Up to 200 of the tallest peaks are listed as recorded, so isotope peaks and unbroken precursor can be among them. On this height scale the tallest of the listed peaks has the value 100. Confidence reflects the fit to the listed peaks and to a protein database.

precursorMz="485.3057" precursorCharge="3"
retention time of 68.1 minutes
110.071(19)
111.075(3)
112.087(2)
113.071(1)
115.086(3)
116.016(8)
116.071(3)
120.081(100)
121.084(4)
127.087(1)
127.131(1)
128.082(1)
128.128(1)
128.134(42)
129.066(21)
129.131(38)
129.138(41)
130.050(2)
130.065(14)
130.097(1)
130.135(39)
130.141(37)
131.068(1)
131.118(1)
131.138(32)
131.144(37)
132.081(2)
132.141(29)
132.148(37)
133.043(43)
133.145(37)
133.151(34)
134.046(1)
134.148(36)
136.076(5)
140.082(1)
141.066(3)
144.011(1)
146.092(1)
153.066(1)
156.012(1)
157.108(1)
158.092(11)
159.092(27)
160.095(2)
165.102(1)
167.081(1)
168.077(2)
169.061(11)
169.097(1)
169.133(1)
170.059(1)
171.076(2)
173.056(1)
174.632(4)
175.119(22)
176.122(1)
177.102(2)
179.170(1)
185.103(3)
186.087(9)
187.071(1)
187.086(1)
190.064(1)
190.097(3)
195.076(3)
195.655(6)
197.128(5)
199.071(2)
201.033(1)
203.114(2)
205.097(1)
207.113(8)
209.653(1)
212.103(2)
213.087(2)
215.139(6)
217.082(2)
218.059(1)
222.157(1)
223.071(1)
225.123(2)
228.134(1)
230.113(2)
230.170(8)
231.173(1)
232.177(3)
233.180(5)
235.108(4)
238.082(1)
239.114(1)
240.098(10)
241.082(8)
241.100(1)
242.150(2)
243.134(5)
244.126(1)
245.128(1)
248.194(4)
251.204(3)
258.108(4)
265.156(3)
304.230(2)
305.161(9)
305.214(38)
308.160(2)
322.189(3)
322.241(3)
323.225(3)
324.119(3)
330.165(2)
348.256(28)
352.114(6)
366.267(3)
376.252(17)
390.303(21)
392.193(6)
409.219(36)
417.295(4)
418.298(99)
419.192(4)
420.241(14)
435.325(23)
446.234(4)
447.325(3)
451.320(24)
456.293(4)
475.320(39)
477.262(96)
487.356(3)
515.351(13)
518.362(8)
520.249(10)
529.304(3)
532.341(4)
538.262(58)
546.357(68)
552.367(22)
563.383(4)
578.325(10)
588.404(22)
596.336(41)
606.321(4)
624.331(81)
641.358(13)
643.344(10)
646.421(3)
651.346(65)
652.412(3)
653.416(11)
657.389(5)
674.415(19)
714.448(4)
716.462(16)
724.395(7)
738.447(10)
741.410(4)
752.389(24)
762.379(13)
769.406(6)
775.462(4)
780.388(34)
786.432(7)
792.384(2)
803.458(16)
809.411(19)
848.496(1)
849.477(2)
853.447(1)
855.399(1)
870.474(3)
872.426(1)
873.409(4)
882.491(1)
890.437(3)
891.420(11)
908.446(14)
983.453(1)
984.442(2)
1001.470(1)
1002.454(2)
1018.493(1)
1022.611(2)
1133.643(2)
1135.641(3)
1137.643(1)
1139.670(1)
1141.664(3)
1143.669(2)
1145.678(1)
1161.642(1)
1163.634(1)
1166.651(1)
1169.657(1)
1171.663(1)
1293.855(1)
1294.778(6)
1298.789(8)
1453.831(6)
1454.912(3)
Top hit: (+304.21)-AVLQWTK(+304.21), probability 0.90
Formula: C56[13C]14H114N12[15N]4O16
Theoretical neutral mass: 1452.8950 Da
Mass error: +0.2 ppm
Intensity explained: 32%
Taxon: Rattus norvegicus
Fragment assignments: 128.13: reporter ion; 129.14: reporter ion; 475.32: b2; 130.14: reporter ion; 305.21: cleaved tag; 129.13: reporter ion; 133.15: reporter ion; 130.14: reporter ion; 131.14: reporter ion; 132.15: reporter ion; 134.15: reporter ion; 133.15: reporter ion; 131.14: reporter ion; 132.14: reporter ion; 348.26: a1; 159.09: Imm-W; 451.32: y1; 552.37: y2; 588.40: b3; 376.25: b1; 716.46: b4; 738.45: y3; 447.33: a2; 849.48: y4-17; 160.10: Imm-W M+1; 128.13: reporter ion; 127.13: reporter ion; 848.50: y4-18

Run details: Organism(s): Rattus norvegicus. Sample conditions: material: hippocampus; time: aged (70 weeks old at start); tmt mix: ethanol gavage and water gavage rats; fraction: 21. Proteins were proteolysed with trypsin. What were the spectra measured on? Q Exactive HF.